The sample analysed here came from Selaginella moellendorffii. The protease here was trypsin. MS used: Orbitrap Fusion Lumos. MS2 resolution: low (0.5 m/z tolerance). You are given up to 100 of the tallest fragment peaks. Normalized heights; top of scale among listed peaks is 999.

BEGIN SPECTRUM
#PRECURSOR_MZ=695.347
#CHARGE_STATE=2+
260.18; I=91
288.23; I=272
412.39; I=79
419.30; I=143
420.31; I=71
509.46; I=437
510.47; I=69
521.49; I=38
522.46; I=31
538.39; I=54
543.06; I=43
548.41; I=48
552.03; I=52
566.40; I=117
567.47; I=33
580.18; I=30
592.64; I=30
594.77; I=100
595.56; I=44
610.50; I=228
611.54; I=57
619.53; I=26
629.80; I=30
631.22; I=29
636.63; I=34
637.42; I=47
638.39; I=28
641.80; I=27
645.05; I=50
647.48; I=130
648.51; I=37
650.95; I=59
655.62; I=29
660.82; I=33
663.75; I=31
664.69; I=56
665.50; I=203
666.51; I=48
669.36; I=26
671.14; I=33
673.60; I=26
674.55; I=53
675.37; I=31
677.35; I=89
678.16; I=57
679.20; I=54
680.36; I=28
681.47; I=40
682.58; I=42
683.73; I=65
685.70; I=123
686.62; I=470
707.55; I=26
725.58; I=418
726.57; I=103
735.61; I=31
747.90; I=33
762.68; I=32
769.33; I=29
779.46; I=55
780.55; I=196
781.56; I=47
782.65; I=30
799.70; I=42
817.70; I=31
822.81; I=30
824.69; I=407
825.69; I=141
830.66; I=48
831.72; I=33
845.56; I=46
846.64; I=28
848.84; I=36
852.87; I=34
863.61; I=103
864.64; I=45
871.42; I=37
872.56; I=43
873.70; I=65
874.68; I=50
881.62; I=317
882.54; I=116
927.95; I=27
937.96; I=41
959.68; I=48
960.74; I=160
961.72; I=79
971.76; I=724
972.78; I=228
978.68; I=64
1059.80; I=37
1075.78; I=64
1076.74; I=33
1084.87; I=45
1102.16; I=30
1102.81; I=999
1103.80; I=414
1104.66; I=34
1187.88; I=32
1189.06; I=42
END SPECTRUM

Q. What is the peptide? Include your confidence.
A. {"TWMFVDTPPPKA": "99%"}

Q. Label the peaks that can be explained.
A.
ion	m/z
a2	260.18
b2	288.23
y4	412.39
b3	419.30
y5	509.46
y5 M+1	510.47
a4	538.39
b4-H2O	548.41
b4	566.40
b4 M+1	567.47
y6	610.50
y6 M+1	611.54
b5-H2O	647.48
b5	665.50
b5 M+1	666.51
parent-H2O++	686.62
y7-H2O	707.55
y7	725.58
y7 M+1	726.57
b6	780.55
b6 M+1	781.56
y8	824.69
y8 M+1	825.69
b7-H2O	863.61
b7-H2O M+1	864.64
b7	881.62
b7 M+1	882.54
b8-H2O	960.74
b8-H2O M+1	961.72
y9	971.76
y9 M+1	972.78
b8	978.68
b9	1075.78
b9 M+1	1076.74
y10	1102.81
y10 M+1	1103.80

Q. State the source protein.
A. NADP-dependent oxidoreductase domain-containing protein (SELMODRAFT_270369, D8QWD5), residues 330 to 341 (other genes whose proteins hold it: 2).

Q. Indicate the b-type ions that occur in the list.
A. b2, b3, b4, b5, b6, b7, b8 and b9.

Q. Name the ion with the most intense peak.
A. The m/z 1102.81 peak is y10, meaning the last 10 residues (MFVDTPPPKA), charge 1+.